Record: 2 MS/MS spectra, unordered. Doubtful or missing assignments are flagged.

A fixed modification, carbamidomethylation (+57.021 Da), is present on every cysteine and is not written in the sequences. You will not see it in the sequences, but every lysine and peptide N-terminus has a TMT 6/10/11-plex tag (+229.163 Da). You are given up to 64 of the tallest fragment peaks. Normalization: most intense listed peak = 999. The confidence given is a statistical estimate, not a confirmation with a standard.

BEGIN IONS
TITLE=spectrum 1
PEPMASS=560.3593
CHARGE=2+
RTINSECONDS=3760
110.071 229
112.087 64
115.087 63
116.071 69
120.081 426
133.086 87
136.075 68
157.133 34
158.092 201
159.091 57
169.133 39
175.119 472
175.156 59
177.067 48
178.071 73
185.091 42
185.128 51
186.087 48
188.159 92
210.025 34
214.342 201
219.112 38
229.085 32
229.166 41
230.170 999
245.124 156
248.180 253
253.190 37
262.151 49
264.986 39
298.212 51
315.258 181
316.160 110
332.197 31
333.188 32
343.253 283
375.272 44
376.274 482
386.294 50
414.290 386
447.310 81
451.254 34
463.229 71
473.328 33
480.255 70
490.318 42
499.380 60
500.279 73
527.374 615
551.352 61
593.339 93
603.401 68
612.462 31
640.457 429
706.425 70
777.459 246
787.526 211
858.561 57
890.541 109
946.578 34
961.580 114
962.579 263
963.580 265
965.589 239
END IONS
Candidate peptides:
- LAIIFASR: 0.75
- LAILFASR: 0.25
Matched peaks, taking the likeliest candidate:
112.087: immonium R-NH3
120.081: immonium F
157.133: internal AI-CO
158.092: y1-NH3
175.119: y1
185.128: internal AI
219.112: internal FA
230.170: intact tag
245.124: y2-NH3
262.151: y2
298.212: internal AII
315.258: a1
316.160: y3-NH3
332.197: internal IFA
333.188: y3
343.253: b1
386.294: a2
414.290: b2
463.229: y4-NH3
480.255: y4
499.380: a3
527.374: b3
551.352: p-H2O++
593.339: y5
612.462: a4
640.457: b4
706.425: y6
777.459: y7
787.526: b5
858.561: b6

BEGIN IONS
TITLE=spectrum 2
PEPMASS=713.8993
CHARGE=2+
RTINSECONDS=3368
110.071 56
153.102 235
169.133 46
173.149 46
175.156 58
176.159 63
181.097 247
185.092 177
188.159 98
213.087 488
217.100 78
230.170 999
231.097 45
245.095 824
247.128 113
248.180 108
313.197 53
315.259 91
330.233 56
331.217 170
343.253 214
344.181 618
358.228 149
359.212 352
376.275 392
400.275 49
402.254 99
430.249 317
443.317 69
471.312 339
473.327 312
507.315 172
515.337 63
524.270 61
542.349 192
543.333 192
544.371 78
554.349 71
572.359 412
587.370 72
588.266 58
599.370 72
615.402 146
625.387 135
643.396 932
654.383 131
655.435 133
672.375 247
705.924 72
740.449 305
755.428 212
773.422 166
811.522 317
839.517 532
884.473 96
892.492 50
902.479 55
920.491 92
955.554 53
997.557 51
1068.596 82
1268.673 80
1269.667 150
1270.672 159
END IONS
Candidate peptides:
- EALETFMK: 0.45
- EAIETFMK: 0.45
Matched peaks, taking the likeliest candidate:
230.170: intact tag
331.217: a1
344.181: internal LET
359.212: b1
376.275: y1
402.254: a2
430.249: b2
507.315: y2
515.337: a3
543.333: b3
654.383: y3
672.375: b4
755.428: y4
773.422: b5
884.473: y5
892.492: a6
902.479: b6-H2O
920.491: b6
997.557: y6
1068.596: y7

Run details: The proteins had been digested by trypsin.